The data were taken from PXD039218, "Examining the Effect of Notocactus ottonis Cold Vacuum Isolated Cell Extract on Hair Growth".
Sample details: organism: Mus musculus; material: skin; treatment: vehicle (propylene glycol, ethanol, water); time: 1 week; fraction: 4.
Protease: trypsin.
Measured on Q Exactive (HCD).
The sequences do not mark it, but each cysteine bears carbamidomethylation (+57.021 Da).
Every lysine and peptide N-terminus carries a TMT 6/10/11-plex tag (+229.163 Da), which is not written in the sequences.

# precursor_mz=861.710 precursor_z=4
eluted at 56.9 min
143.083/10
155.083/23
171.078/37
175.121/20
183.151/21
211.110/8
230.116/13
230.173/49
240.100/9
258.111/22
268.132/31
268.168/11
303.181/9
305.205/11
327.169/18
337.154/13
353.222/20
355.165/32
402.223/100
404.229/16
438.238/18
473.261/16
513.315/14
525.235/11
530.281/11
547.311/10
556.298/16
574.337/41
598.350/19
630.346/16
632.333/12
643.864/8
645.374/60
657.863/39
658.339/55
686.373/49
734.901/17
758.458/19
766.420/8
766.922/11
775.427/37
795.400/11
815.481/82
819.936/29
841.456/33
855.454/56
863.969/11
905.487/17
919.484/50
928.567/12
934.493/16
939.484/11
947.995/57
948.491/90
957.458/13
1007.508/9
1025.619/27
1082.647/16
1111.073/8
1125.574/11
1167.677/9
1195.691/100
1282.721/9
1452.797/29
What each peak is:
ion	m/z
y1	175.121
y3	303.181
y4	404.229
y6	574.337
y7	645.374
y8	758.458
y9	815.481
y10	928.567
y11	1025.619
y11²⁺	513.315
y12	1082.647
y13	1195.691
y13²⁺	598.350
y14	1282.721
y16	1452.797
y17²⁺	775.427
b2	402.223
b3	473.261
b4	530.281
b5	658.339
b8	957.458
b9²⁺	657.863
b10²⁺	686.373
b11²⁺	734.901
b13²⁺	819.936
b14²⁺	855.454
b15²⁺	919.484
b16²⁺	947.995
y17-H2O²⁺	766.420
b16-NH3²⁺	939.484
a5	630.346
internal-P(ox)G-CO	143.083
internal-GP	155.083
internal-P(ox)G	171.078
internal-PP(ox)	211.110
internal-TGA	230.116
internal-P(ox)GS-H2O	240.100
internal-P(ox)GS	258.111
internal-GPP(ox)	268.132
internal-GPL	268.168
internal-PP(ox)GS	355.165
internal-P(ox)GPLG	438.238
internal-PP(ox)GSP(ox)G	525.235
whole tag	230.173
y17-H2O²⁺ 13C	766.922
b16²⁺ 13C	948.491
Hits:
* GDAGQP(ox)GEKGPP(ox)GAQGPP(ox)GSP(ox)GPLGIAGLTGAR [favoured]